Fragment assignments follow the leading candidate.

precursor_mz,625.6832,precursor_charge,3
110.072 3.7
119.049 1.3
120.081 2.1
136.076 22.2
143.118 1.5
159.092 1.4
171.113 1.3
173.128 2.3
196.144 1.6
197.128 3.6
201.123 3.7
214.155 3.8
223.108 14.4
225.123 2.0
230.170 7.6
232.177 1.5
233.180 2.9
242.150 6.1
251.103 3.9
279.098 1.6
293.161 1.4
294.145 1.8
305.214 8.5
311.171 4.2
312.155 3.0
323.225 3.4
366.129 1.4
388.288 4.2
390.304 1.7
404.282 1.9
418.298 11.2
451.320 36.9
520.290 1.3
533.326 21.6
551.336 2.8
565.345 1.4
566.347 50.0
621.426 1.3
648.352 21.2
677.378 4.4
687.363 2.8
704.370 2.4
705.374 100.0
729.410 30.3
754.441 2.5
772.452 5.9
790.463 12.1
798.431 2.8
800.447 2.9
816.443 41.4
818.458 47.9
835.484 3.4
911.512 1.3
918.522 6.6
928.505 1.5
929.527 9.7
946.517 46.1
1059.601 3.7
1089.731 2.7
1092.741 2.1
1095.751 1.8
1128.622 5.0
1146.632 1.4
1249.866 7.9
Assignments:
ion	m/z
y(1) +K[TMTpro]	451.320
y(2) +D	566.347
y(3) +Y	729.410
y(4) +S	816.443
y(5) +I	929.527
b(1) +[TMTpro]-L	418.298
b(2) +D	533.326
b(3) +N[Deamidated]	648.352
b(4) +G	705.374
b(5) +L	818.458
b(6) +Q	946.517
b(7) +I	1059.601
b(8) +S	1146.632
y(4)-18	798.431
y(5)-18	911.512
y(6)-18^2	520.290
b(4)-18	687.363
b(5)-18	800.447
b(6)-18	928.505
b(8)-18	1128.622
a(1)	390.304
a(4)	677.378
a(5)	790.463
a(6)	918.522
int. GL-28	143.118
int. GL	171.113
int. IS-28	173.128
int. IS	201.123
int. LQ-28	214.155
int. SY-28	223.108
int. LQ	242.150
int. SY	251.103
int. YD	279.098
int. SYD	366.129
Imm-Y	136.076
whole tag	305.214
Top hit: [TMTpro]-LDN[Deamidated]GLQISYDK[TMTpro]
ID confidence: 99%
Alternatives: none close
Modified residues: a TMTpro tag on the N-terminus, deamidation on N3 and a TMTpro tag on K11 | Formula: C71[13C]14H137N15[15N]4O27 | Calculated mass: 1874.0282 Da | Mass error: -0.2 ppm | Cleavages seen: 10 of 10 | Organism: Python bivittatus | Residues the ladder does not order: none

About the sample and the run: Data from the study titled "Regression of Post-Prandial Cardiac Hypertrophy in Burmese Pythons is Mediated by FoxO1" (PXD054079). The sample analysed here came from Python bivittatus. The peptides result from digestion with trypsin. The instrument was Q Exactive HF-X. Fragment m/z values are singly charged equivalents where a charge could be assigned, and as recorded otherwise.